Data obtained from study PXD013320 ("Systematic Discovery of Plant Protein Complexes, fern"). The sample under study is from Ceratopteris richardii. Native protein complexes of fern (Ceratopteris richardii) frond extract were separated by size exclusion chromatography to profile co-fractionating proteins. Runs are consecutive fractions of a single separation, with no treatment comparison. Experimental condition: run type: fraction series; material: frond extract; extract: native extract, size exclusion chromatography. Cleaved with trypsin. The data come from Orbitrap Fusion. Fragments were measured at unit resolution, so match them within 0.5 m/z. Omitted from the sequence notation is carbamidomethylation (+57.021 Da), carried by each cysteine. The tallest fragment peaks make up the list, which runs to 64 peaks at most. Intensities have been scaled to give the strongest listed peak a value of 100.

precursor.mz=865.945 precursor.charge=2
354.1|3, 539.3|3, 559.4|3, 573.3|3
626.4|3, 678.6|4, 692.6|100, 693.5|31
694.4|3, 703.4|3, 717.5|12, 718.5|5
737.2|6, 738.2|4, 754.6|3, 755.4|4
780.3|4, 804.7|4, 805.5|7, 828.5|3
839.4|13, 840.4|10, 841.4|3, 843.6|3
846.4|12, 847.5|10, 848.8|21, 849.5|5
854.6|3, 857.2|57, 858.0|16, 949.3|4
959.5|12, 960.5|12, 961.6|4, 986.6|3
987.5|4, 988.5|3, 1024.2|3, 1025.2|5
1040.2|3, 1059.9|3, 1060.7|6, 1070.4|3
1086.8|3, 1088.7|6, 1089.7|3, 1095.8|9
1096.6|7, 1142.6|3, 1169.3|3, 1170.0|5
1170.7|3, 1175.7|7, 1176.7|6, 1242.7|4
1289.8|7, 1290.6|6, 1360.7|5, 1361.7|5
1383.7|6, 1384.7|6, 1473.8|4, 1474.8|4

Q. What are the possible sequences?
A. QELANSEIEGTIDALK
Confidence: 0.99

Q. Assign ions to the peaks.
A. p-H2O++ (857.2) | y7 (717.5) | y8 (846.4) | y9 (959.5) | y11 (1175.7) | y12 (1289.8) | y11 13C (1176.7) | y12 13C (1290.6) | b13-NH3 13C (1384.7) | y10 (1088.7) | b13-NH3 (1383.7) | y13 (1360.7) | y7 13C (718.5) | y13 13C (1361.7) | b7-NH3 (755.4) | y14 13C (1474.8) | y14 (1473.8) | b5-NH3 (539.3) | b3-NH3 (354.1) | y5 (559.4) | b6-NH3 (626.4) | y10 13C (1089.7) | y8-H2O (828.5)